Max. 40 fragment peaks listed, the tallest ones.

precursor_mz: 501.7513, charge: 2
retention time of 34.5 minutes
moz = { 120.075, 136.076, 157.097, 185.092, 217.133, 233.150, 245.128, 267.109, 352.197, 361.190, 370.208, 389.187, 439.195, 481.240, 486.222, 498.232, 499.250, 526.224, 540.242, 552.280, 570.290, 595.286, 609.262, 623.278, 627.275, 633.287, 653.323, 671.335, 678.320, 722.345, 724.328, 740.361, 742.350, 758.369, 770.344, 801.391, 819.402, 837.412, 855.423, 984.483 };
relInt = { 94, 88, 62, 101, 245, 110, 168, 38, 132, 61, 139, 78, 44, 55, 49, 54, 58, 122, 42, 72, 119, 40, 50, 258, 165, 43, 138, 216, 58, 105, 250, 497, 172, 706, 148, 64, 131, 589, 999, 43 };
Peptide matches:
- FPSTAEHTL [firm, 99%]
Chemical formula: C45H67N11O15 | Theoretical neutral mass: 1001.4818 Da | Mass error: +6.2 ppm | Intensity explained: 78% | Cleavages seen: 7 of 8 | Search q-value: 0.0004 | Protein's organism: Homo sapiens | Measured neutral mass: 1001.488 Da | Order not fixed by the main ion series: T8-L9
What each peak is: 157.097 = internal-PS-CO, 185.092 = internal-PS, 217.133 = a2, 233.150 = y2, 245.128 = b2, 267.109 = internal-EH, 352.197 = y3-H2O, 370.208 = y3, 439.195 = internal-TAEH, 481.240 = y4-H2O, 486.222 = internal-PSTAE, 499.250 = y4, 552.280 = y5-H2O, 570.290 = y5, 623.278 = internal-PSTAEH, 633.287 = b6, 653.323 = y6-H2O, 671.335 = y6, 740.361 = y7-H2O, 742.350 = a7, 758.369 = y7, 770.344 = b7, 837.412 = y8-H2O, 855.423 = y8

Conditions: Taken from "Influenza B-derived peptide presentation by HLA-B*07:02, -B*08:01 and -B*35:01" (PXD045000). Sample source (organism): Homo sapiens. Conditions of this sample: strain: C1R.B*35:01; material: B-lymphoblastoid cells; genotype: transfected with HLA-B*35:01; treatment: uninfected; extract: HLA class I peptides immunopurified with W6/32 antibody; fraction: pool 5. No protease was used to prepare these peptides. The spectra were recorded on Q Exactive.